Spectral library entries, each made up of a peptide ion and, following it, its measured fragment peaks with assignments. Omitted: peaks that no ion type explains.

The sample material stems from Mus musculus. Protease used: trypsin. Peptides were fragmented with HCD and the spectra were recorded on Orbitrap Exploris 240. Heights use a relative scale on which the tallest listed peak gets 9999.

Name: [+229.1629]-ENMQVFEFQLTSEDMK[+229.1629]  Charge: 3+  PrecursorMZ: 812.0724
120.08 9999 [immonium F]
161.09 156 [int. TS-CO]
171.08 325 [int. TS-H2O]
189.09 281 [int. TS]
197.13 334 [int. LT-H2O]
214.15 227 [int. QL-CO]
215.14 219 [int. LT]
219.15 247 [int. VF-CO]
230.17 2127 [tag ion]
242.15 231 [int. QL]
247.14 344 [int. VF]
249.12 697 [int. FE-CO]
259.11 543 [int. FE-H2O]
276.13 1551 [int. FQ]
277.12 2076 [int. FE]
332.11 191 [int. SED]
359.21 390 [b1]
376.19 272 [int. VFE]
376.28 2871 [y1]
387.17 215 [int. EFQ-H2O]
405.18 228 [int. EFQ]
424.19 125 [int. FEF]
473.26 1528 [b2]
507.32 4182 [y2]
552.24 131 [int. FEFQ]
576.30 502 [a3]
604.30 1700 [b3]
622.34 2666 [y3]
704.36 871 [a4]
732.35 7797 [b4]
751.38 1736 [y4]
803.43 1017 [a5]
814.39 291 [b5-NH3]
820.41 215 [y5-H2O]
831.42 7856 [b5]
838.42 3300 [y5]
921.46 372 [y6-H2O]
939.46 3318 [y6]
950.50 399 [a6]
978.49 2566 [b6]
1034.54 291 [y7-H2O]
1052.55 1328 [y7]
1079.54 604 [a7]
1090.51 134 [b7-NH3]
1107.53 4162 [b7]
1163.58 248 [y8-NH3]
1180.61 245 [y8]
1226.61 232 [a8]
1254.60 816 [b8]
1382.66 386 [b9]
Certainty: firm

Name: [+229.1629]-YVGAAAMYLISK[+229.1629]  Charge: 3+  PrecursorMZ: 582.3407
136.08 9364 [immonium Y]
201.12 230 [int. IS]
230.17 2932 [tag ion]
249.16 672 [int. YL-CO]
267.12 262 [int. MY-CO]
277.15 334 [int. YL]
295.11 269 [int. MY]
376.28 4231 [y1]
393.23 410 [b1]
463.31 9999 [y2]
492.30 581 [b2]
549.32 589 [b3]
554.32 696 [y8-H2O²⁺]
576.39 6689 [y3]
592.37 270 [a4]
620.36 2651 [b4]
663.40 183 [a5]
689.48 2179 [y4]
691.40 5493 [b5]
734.44 314 [a6]
762.43 9823 [b6]
852.54 726 [y5]
865.48 575 [a7]
893.47 5683 [b7]
1028.54 269 [a8]
1056.54 1481 [b8]
1169.62 236 [b9]
Certainty: firm